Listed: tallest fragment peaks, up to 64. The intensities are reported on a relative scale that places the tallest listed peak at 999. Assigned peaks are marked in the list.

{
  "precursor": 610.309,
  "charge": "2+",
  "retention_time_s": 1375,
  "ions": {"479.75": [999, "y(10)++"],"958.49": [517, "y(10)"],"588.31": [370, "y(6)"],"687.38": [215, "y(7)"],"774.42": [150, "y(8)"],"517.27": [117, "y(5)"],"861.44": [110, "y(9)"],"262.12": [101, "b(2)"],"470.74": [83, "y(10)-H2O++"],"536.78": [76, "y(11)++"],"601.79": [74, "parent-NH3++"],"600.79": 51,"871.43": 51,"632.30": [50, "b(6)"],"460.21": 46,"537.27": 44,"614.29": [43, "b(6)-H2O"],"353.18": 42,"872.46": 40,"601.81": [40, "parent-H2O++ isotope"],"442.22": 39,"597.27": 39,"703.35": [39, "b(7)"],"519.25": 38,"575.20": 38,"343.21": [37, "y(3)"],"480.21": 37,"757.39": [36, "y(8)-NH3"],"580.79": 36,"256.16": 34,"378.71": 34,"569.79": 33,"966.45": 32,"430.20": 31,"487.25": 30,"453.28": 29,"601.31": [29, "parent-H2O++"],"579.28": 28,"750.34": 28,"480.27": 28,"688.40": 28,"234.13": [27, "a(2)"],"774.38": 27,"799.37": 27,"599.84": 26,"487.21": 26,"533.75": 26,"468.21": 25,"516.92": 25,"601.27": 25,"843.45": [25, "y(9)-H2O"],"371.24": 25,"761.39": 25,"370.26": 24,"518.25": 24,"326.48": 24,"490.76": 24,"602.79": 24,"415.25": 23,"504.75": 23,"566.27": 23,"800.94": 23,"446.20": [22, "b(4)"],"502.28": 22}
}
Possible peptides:
1) FNPSSVASSPAR	0.99
Mods: none
Molecular formula: C52H82N16O18
Matched intensity: 70%
Cleavages seen: 8 of 11
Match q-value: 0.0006
From protein: BRI3 binding protein (BRI3BP, F6QPX6)
Species: Bos taurus
Observed mass: 1218.603 Da
Cleavage: one end was not made by the enzyme
Residues the ladder does not order: P10-R12

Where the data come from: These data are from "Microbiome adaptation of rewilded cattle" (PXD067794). Source species: Bos taurus. Sample conditions: material: feces; setting: rewilded free-ranging herd, forest and coastal foraging; extract: microbial cell protein, in-gel tryptic digest. enzyme=trypsin. Tandem mass spectra were obtained on timsTOF Pro.